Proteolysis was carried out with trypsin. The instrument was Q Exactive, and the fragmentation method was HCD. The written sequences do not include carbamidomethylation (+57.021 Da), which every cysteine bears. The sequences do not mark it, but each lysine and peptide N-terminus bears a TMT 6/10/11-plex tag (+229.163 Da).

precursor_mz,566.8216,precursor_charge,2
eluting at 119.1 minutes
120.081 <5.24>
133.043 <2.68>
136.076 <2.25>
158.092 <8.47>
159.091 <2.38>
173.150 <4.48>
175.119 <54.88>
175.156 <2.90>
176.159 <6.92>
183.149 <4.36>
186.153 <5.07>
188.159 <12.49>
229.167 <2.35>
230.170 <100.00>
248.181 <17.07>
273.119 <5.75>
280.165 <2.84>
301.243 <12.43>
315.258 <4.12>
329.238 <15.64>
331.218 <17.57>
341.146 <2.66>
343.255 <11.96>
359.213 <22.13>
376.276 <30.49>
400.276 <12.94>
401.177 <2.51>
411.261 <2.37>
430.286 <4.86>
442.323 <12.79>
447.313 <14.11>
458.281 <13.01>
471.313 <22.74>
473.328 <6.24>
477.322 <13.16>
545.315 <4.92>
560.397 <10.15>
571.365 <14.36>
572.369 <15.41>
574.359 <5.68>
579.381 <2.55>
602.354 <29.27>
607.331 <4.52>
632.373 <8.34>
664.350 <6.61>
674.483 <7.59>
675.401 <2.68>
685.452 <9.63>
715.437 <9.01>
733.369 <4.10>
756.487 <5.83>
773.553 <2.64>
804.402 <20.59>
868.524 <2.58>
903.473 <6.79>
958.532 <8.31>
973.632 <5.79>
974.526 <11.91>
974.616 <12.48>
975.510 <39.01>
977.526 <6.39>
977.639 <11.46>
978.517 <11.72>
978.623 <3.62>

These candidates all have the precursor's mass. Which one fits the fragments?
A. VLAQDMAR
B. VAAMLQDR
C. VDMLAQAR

B, i.e. VAAMLQDR. How many b and y ions does each candidate match? 5 for A, 9 for B and 4 for C.

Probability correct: 99%
Peak identities: 158.09 is y1-NH3, 175.12 is y1, 230.17 is whole tag, 273.12 is y2-NH3, 301.24 is a1, 329.24 is b1, 400.28 is b2, 401.18 is y3-NH3, 471.31 is b3, 574.36 is a4, 602.35 is b4, 715.44 is b5, 733.37 is y6, 804.40 is y7, 958.53 is b7